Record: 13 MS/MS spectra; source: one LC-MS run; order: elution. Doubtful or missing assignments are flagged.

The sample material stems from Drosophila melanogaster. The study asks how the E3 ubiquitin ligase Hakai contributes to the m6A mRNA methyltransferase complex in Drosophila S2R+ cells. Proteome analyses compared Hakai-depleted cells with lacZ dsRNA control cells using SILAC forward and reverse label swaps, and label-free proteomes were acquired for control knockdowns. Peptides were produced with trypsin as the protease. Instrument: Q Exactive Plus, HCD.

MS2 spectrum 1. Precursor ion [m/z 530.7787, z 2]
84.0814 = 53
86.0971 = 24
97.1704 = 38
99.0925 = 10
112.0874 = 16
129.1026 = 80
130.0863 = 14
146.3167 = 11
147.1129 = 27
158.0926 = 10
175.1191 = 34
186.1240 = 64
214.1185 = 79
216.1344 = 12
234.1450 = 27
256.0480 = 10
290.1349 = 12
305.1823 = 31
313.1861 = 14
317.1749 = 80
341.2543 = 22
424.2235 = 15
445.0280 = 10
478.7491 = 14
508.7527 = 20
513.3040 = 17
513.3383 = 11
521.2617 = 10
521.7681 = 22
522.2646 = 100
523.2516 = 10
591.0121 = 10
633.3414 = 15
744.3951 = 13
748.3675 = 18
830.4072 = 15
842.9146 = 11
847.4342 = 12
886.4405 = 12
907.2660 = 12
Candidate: NVVDSTGGRR - medium, 65%
Fragment annotation:
175.1191 y1
633.3414 y6
317.1749 y6++
748.3675 y7
847.4342 y8
424.2235 y8++
214.1185 b2
313.1861 b3
886.4405 b9
158.0926 y1-NH3
830.4072 y8-NH3
186.1240 a2
521.7681 prec-H2O++
522.2646 prec-NH3++
112.0874 imm. R-NH3

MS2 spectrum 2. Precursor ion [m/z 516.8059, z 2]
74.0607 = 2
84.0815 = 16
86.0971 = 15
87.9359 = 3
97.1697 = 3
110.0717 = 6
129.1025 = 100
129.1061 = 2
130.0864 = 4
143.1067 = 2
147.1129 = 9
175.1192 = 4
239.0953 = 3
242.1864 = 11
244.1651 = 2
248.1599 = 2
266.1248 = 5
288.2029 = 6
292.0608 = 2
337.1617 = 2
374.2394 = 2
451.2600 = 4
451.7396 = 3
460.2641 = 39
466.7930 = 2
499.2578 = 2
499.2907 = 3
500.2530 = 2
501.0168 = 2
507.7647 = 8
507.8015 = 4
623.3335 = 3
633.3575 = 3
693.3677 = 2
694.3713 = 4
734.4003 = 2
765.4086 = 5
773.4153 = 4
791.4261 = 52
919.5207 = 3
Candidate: IKGTSTANIK - high, 98%
Elemental formula: C44H81N13O15 | Monoisotopic mass: 1031.5975 Da | Error: -0.3 ppm | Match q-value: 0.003 | From protein: Probable ubiquitin carboxyl-terminal hydrolase FAF (faf, P55824)
Fragment annotation:
147.1129 y1
374.2394 y3
633.3575 y6
734.4003 y7
791.4261 y8
919.5207 y9
460.2641 y9++
242.1864 b2
773.4153 b8
129.1025 y1-H2O
130.0864 y1-NH3
451.2600 y9-H2O++
507.8015 prec-H2O++
74.0607 imm. T
84.0815 imm. K-NH3
86.0971 imm. L/I

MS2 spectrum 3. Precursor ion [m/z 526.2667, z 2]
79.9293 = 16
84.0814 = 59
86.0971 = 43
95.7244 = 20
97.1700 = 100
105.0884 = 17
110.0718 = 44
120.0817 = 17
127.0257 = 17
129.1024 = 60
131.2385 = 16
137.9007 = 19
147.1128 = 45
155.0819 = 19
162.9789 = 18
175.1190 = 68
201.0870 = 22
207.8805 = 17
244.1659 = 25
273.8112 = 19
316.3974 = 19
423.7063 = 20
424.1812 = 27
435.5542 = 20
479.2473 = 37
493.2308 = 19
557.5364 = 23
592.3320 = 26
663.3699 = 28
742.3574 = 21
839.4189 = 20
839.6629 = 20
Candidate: EASTALASSSK - fairly high, 90%
Elemental formula: C42H74N12O19 | Monoisotopic mass: 1050.5193 Da | Error: -0.4 ppm | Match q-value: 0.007 | From protein: Integrator complex subunit 1 (IntS1, Q9W1C5)
Fragment annotation:
147.1128 y1
479.2473 y5
592.3320 y6
663.3699 y7
201.0870 b2
129.1024 y1-H2O
84.0814 imm. K-NH3
86.0971 imm. L/I

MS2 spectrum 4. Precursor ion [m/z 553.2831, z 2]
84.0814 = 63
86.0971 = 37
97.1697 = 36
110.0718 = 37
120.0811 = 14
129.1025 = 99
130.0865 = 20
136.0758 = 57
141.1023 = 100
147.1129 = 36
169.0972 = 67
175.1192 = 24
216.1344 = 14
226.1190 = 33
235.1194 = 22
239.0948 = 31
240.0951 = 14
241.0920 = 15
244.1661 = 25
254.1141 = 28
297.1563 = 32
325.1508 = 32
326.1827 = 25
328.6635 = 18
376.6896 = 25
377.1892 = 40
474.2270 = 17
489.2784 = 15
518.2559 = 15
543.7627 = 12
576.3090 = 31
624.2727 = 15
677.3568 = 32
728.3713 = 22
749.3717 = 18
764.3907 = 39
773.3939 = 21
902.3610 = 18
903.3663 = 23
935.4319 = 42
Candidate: QAAASTSTAAAR - fairly high, 90%
Elemental formula: C43H76N16O18 | Monoisotopic mass: 1104.5523 Da | Error: -0.6 ppm | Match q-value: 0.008 | From protein: Nucleoprotein TPR (Mgtor, A1Z8P9)
Fragment annotation:
175.1192 y1
489.2784 y5
576.3090 y6
677.3568 y7
764.3907 y8
254.1141 b3-NH3
325.1508 b4-NH3

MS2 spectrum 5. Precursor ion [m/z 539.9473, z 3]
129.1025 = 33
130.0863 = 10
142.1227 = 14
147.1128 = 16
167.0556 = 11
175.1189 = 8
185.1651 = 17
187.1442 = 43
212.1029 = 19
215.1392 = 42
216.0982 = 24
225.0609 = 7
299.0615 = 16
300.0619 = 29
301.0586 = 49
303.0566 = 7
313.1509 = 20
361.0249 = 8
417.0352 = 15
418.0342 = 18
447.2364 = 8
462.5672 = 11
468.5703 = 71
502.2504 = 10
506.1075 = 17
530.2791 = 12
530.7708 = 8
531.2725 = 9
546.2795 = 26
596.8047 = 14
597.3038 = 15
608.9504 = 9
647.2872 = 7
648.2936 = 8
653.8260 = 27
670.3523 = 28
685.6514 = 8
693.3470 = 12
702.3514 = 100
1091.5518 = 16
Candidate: ITPNTPTSQM(+15.99)RVEK - fairly high, 90%
Elemental formula: C67H116N20O24S | Monoisotopic mass: 1616.8192 Da | Error: +0.5 ppm | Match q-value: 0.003
Fragment annotation:
147.1128 y1
1091.5518 y9
546.2795 y9++
596.8047 y10++
653.8260 y11++
702.3514 y12++
468.5703 y12+++
502.2504 y13+++
215.1392 b2
129.1025 y1-H2O
130.0863 y1-NH3
670.3523 y12-CH4SO++
693.3470 y12-H2O++
187.1442 a2
313.1509 internal-TPN
531.2725 internal-QM(+15.99)RV
597.3038 y10++ isotope

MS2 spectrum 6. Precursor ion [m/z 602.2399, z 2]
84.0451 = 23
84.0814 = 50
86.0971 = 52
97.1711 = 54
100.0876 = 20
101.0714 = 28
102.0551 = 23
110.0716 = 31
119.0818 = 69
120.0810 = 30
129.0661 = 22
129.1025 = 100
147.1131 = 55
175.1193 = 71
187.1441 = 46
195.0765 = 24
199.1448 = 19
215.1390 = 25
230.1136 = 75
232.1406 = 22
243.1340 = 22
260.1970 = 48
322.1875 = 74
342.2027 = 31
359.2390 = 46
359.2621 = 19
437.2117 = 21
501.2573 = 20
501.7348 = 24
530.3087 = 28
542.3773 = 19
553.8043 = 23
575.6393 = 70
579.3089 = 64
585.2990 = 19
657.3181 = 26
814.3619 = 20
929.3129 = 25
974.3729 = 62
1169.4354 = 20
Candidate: unidentified

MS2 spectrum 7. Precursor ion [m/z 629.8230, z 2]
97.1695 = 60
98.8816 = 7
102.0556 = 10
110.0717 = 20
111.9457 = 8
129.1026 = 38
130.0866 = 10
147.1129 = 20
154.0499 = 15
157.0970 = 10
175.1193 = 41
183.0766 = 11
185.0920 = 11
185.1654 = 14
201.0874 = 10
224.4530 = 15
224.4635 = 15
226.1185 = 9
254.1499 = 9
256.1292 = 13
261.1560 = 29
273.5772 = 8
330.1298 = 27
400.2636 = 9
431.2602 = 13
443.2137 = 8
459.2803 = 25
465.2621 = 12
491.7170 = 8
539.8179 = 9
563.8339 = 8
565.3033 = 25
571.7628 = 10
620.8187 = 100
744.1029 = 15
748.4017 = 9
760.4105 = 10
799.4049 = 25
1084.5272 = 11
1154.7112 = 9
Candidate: EAEILEDQRR - fairly high, 85%
Elemental formula: C51H87N17O20 | Monoisotopic mass: 1257.6313 Da | Error: +0.1 ppm | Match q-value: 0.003
Fragment annotation:
175.1193 y1
459.2803 y3
465.2621 y7++
565.3033 y9++
201.0874 b2
330.1298 b3
443.2137 b4
1084.5272 b9
799.4049 y6-NH3
183.0766 b2-H2O
102.0556 a1
620.8187 prec-H2O++

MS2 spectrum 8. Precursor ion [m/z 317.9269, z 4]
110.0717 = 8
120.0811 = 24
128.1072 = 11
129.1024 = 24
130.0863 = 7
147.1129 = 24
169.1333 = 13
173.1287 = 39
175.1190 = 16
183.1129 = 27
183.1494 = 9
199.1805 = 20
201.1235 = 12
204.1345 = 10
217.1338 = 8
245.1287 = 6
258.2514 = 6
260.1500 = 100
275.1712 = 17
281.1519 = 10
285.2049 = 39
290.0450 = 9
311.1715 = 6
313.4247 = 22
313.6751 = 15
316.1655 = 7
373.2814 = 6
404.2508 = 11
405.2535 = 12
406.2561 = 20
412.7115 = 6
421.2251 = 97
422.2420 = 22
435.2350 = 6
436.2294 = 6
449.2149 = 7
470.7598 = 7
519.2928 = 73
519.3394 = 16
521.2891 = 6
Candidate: QVTVPREHFR - medium, 80%
Fragment annotation:
175.1190 y1
421.2251 y6++
281.1519 y6+++
470.7598 y7++
412.7115 y6-NH3++
311.1715 b3-H2O
313.4247 prec-H2O++++
110.0717 imm. H
120.0811 imm. F
313.6751 prec-H2O++++ isotope

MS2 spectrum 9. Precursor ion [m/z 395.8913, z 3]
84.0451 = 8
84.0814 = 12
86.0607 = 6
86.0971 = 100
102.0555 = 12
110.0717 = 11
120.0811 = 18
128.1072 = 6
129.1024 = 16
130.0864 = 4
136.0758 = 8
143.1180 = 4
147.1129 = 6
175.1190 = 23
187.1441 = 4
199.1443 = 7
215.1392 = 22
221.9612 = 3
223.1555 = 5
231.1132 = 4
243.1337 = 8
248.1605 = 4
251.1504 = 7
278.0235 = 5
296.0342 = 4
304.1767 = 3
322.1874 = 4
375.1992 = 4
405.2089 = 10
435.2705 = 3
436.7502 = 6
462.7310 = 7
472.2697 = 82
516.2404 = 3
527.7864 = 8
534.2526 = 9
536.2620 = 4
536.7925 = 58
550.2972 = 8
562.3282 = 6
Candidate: LEAVRLEAER - fairly high, 85%
Elemental formula: C50H88N16O17 | Monoisotopic mass: 1184.6513 Da | Error: +0.6 ppm | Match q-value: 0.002
Fragment annotation:
175.1190 y1
375.1992 y3
436.7502 y7++
472.2697 y8++
536.7925 y9++
243.1337 b2
527.7864 y9-H2O++
215.1392 a2
84.0451 imm. E-H2O
86.0971 imm. L/I
102.0555 imm. E
Likely co-fragmented peptide: HIAIDVETER (3+), giving b2 251.1504, b3 322.1874, y3 405.2089, b4 435.2705, y4 534.2526, b5 550.2972

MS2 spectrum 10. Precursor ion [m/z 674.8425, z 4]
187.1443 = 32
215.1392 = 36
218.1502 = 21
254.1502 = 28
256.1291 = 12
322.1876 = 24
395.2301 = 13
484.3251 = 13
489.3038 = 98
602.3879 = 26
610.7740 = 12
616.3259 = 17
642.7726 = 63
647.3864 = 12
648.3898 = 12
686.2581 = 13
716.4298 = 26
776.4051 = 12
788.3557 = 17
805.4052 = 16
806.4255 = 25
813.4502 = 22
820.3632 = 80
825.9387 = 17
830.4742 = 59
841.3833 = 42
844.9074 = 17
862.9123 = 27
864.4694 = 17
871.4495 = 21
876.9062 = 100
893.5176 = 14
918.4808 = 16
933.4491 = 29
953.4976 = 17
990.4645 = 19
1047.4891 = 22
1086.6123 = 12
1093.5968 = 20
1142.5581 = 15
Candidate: none found

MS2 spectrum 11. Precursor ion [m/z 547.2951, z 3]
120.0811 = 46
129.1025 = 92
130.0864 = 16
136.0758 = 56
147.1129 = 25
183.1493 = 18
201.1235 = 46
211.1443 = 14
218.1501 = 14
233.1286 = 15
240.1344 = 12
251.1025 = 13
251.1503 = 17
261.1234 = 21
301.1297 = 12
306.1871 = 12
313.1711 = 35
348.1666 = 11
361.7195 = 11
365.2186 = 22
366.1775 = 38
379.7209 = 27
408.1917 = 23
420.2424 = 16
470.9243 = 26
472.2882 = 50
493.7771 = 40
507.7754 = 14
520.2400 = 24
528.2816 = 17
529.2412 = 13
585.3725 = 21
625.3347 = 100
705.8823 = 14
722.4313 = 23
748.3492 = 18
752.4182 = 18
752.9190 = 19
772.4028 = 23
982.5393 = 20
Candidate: no confident match
Seems to contain ions of: DLHYKPLFPYFAK (3+), giving y1 147.1129, y2 218.1501, y3 365.2186, b3 366.1775, y4 528.2816, b4 529.2412, y5 625.3347, y6 772.4028, y8 982.5393

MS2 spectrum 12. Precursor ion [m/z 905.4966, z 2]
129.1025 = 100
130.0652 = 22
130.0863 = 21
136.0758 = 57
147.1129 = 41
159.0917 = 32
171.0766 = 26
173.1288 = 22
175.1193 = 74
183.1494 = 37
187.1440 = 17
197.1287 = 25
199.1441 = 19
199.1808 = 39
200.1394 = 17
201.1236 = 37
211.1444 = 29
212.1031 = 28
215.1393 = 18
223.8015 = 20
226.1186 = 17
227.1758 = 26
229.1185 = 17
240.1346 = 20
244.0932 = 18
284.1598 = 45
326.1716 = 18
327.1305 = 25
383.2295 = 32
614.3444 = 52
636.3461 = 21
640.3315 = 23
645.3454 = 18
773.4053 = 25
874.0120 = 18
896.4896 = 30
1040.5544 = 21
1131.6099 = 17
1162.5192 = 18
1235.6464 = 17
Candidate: none found

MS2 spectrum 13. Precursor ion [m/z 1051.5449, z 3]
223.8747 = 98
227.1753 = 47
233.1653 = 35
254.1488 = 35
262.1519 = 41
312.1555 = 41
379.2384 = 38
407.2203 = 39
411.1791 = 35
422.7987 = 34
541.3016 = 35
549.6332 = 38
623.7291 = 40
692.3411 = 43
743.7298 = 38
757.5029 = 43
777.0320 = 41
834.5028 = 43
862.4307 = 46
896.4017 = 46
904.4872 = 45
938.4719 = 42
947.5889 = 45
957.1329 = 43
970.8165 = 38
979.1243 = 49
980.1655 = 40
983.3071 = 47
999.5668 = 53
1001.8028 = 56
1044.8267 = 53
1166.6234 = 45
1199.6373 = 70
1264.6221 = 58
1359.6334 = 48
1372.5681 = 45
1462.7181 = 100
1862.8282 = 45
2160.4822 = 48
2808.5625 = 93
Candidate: not identified